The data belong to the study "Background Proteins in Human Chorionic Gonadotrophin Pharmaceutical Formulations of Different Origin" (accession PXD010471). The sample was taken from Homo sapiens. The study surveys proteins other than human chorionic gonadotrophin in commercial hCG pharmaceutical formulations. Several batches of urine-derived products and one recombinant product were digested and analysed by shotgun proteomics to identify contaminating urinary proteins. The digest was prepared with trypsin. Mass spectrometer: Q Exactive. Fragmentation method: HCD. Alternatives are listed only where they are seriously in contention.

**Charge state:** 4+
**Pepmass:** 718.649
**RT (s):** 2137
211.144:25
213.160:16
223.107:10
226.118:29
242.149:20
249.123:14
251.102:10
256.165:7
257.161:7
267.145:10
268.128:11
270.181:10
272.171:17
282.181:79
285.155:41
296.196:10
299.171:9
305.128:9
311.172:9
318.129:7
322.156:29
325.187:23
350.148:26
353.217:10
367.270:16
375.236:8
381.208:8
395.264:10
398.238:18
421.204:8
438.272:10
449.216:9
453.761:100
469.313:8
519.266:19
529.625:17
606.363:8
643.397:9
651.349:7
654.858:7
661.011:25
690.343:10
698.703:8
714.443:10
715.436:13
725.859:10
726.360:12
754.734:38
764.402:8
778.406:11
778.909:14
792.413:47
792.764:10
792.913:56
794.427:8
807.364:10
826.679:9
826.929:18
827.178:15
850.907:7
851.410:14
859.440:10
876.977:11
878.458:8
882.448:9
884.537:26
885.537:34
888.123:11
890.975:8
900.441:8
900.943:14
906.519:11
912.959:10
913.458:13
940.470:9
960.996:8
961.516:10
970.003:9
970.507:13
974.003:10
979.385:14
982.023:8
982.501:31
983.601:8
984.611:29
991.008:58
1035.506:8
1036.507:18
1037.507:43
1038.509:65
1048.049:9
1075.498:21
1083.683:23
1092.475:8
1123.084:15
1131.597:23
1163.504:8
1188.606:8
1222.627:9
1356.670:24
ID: VLQGVLPALPQVVCNYRDVRFESIR, probable, 90%
Elemental formula: C129H211N37O35S
Monoisotopic mass: 2870.5589 Da
Matched intensity: 33%
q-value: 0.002
Precursor neutral mass: 2870.567 Da
Order not shown by the fragments: V1-L2, Q3-G4, V5-L6, P7-A8, P10-Q11, V12-D18, V19-R20, F21-E22, S23-R25
Assignments: y7++ = 453.761; int. LPA = 282.181; y16++ = 991.008; int. QGV = 285.155; y19+++ = 754.734; y16-NH3++ = 982.501; y16+++ = 661.011; int. PQV = 325.187; y19++ = 1131.597; b4 = 398.238; b2 = 213.160; y19-NH3++ = 1123.084; y7 = 906.519; int. GVL = 270.181; int. LPAL = 395.264; int. LPQV = 438.272; int. LQG = 299.171; b4-NH3 = 381.208; y17+++ = 698.703; y3 = 375.236; y14++ = 878.458; int. PALPQV = 606.363; y5 = 651.349